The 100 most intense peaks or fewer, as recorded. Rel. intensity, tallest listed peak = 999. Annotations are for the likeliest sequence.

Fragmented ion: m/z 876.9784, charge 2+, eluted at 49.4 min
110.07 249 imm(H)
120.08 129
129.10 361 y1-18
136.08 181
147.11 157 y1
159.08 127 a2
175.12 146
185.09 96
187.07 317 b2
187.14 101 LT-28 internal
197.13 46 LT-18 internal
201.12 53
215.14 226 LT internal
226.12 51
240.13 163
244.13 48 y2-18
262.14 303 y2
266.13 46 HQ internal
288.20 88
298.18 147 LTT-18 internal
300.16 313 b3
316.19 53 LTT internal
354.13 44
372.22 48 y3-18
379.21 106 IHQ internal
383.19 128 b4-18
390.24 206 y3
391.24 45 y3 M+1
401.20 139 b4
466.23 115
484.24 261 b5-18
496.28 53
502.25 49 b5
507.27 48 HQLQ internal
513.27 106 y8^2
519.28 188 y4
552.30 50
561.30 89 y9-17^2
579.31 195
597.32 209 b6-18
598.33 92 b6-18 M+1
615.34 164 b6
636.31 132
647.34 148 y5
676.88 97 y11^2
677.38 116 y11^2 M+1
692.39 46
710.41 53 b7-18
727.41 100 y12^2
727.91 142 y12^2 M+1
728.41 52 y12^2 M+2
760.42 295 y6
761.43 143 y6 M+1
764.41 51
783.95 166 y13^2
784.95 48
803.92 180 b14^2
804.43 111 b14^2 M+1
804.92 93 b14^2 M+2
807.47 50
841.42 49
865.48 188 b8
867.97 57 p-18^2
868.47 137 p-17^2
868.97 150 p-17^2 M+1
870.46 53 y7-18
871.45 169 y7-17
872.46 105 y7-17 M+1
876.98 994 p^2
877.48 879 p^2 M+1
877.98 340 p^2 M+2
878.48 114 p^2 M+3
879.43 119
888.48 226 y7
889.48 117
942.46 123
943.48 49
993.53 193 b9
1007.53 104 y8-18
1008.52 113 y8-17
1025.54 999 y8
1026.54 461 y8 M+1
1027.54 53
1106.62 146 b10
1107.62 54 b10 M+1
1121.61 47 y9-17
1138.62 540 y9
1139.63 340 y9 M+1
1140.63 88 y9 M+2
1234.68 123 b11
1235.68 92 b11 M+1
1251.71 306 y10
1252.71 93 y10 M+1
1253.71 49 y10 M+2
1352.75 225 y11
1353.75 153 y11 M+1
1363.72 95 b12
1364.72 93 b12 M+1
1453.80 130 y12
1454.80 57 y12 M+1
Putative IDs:
1. GELTTLIHQLQEKDK | 99%
Precursor error: +0.3 ppm
Intensity explained: 86%
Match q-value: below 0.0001
Protein's organism: Homo sapiens
Neutral mass: 1751.942 Da
Order taken from the database: G1-E2

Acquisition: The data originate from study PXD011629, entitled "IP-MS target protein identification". The sample: material: SDS-PAGE gel band of immunoprecipitate; treatment: immunoprecipitation with monoclonal antibody; extract: antibody pull-down, in-gel digest. Proteolysis: trypsin. Ion dissociation was performed by HCD.